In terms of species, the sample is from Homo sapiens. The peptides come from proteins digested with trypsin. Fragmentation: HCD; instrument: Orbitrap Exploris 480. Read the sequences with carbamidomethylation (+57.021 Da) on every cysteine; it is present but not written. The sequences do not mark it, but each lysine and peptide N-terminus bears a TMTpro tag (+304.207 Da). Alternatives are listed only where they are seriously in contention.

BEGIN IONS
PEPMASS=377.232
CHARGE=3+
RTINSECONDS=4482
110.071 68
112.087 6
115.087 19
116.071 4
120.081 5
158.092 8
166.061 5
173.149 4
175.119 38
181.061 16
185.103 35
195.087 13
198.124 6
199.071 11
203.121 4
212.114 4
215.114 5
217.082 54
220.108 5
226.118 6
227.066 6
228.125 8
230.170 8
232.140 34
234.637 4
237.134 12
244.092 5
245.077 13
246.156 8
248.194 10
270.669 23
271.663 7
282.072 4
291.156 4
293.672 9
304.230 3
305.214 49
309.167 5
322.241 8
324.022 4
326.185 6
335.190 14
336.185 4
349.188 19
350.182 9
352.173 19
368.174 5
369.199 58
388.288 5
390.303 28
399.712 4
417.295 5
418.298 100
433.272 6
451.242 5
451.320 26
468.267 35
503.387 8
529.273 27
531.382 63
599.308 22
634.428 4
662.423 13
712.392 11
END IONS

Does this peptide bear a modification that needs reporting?
No.

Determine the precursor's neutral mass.
A neutral mass of 1128.674 Da follows from (m/z − 1.00728) × 3.

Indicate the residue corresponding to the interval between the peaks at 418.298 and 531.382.
The spacing of 113.084 matches leucine or isoleucine (L/I), whose residue mass is 113.084.

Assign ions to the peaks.
y1 175.119
y2 232.140
y3 369.199
y3^2 185.103
y4 468.267
y4^2 234.637
y5 599.308
y6 712.392
b1 418.298
b2 531.382
b3 662.423
y1-NH3 158.092
y2-NH3 215.114
y3-NH3 352.173
y4-NH3 451.242
a1 390.303
a2 503.387
a3 634.428
int(HG) 195.087
int(VH) 237.134
int(MVH) 368.174
imm. H 110.071
imm. R-NH3 112.087
whole tag 305.214

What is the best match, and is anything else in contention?
LLMVHGR
Match probability: 0.99

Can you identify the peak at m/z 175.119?
The ion at m/z 175.119 is y1, corresponding to the last residue (R), charge 1+.

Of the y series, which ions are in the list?
y1, y2, y3, y4, y5 and y6.